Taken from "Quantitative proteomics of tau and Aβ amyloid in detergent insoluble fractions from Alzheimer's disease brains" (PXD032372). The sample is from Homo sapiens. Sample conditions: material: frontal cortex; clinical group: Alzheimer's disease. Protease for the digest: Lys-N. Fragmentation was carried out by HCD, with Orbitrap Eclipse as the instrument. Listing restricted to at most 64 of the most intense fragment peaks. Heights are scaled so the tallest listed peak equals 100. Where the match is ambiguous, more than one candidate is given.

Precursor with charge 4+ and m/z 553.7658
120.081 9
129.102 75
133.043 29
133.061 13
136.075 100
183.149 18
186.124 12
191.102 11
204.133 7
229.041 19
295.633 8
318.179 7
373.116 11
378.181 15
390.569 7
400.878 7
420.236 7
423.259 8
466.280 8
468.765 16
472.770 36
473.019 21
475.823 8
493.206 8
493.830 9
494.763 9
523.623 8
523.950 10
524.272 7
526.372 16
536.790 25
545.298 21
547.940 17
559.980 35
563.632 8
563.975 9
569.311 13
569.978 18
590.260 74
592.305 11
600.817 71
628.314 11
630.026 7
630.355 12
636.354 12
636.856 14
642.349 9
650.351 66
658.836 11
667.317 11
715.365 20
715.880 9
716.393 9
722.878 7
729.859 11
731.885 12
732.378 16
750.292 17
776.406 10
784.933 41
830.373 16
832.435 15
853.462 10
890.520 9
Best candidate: KRFVFHQEQVYC[Carbamidomethyl]PDC[Carbamidomethyl]AK
Certainty: strong, 90%
Formula: C98H146N28O27S2
Precursor mass error: -0.6 ppm
Backbone bonds with an ion: 7 of 16
Measured neutral mass: 2211.034 Da
Fragment matches: Y immonium at 136.08, y1-H2O at 129.10, y5 at 590.26, b9^2 at 600.82, b10^2 at 650.35, C(cam) immonium at 133.04, b8^2 at 536.79, y6 at 750.29, y3 at 378.18, b11^2 at 731.89, int(C[Carbamidomethyl]PD) at 373.12, b9-NH3^2 at 592.31, F immonium at 120.08, y5^2 at 295.63, y4 at 493.21, b9^3 at 400.88, b11-H2O^2 at 722.88